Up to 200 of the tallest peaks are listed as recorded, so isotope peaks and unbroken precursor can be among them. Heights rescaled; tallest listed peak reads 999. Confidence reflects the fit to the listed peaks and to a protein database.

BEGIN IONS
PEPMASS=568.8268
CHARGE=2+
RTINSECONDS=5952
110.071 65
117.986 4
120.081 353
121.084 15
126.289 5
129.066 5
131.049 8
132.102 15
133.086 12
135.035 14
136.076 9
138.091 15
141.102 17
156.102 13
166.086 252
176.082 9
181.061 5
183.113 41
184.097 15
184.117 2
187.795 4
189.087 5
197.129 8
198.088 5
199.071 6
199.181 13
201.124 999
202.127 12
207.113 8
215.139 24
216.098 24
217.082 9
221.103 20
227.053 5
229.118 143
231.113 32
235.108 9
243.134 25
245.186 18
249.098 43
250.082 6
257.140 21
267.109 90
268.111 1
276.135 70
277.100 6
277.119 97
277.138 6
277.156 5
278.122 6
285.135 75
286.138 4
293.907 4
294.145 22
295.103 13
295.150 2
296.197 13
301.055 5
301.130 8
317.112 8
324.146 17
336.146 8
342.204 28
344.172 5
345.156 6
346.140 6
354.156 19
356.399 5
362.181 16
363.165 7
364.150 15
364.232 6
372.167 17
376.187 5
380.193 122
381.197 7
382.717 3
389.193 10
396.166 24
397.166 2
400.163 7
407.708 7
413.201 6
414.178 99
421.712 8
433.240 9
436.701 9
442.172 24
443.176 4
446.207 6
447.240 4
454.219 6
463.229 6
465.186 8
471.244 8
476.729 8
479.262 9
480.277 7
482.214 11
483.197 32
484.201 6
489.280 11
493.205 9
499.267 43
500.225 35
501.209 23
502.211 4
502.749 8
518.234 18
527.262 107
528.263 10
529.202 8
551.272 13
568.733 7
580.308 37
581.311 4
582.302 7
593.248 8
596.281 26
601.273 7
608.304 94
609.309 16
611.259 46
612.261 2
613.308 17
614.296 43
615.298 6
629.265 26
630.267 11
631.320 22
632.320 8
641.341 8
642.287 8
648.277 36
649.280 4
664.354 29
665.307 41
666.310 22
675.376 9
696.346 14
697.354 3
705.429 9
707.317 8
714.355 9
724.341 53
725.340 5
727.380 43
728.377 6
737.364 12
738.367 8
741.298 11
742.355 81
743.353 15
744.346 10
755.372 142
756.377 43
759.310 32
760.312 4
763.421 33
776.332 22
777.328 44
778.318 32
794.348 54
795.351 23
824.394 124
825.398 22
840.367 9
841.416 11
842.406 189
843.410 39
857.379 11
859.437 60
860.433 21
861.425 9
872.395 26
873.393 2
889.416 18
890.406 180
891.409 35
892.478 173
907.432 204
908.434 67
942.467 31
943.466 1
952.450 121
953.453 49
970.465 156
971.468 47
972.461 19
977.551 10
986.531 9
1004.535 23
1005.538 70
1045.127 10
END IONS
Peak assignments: 132.102 = y1; 245.186 = y2; 301.130 = b2; 551.272 = b4; 276.135 = b4^2; 664.354 = b5; 763.421 = b6; 892.478 = b7; 1005.538 = b8; 705.429 = y6-H2O; 977.551 = a8; 110.071 = imm. H; 136.076 = imm. Y
Match: YHIHLVELL (85%)
Modified residues: none
Formula: C55H85N13O13
Calculated monoisotopic mass: 1135.6390 Da
Precursor mass error: +0.1 ppm
Explained intensity: 8%
Protein match: Inositol 1,4,5-trisphosphate-gated calcium channel ITPR1 (ITPR1, Q14643)
Protein positions: 1383-1391
Organism: Homo sapiens
Measured neutral mass: 1135.639 Da
Order taken from the database: Y1-H2, I3-H4
Apparently also in the isolation window: DLIEHFSQF [z=2] - 166.086 = y1; 229.118 = b2; 294.145 = y2; 342.204 = b3; 471.244 = b4; 608.304 = b5; 665.307 = y5; 755.372 = b6; 794.348 = y6; 842.406 = b7; 907.432 = y7; 970.465 = b8

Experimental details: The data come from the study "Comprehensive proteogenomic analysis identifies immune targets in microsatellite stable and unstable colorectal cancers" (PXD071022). The biological source of the sample is Homo sapiens. Conditions of this sample: material: primary tumor tissue (colon); clinical group: colorectal adenocarcinoma; extract: HLA class I peptides (W6/32 immunoprecipitation). The experiment did not involve protease digestion of the sample. The instrument in this experiment was Orbitrap Ascend.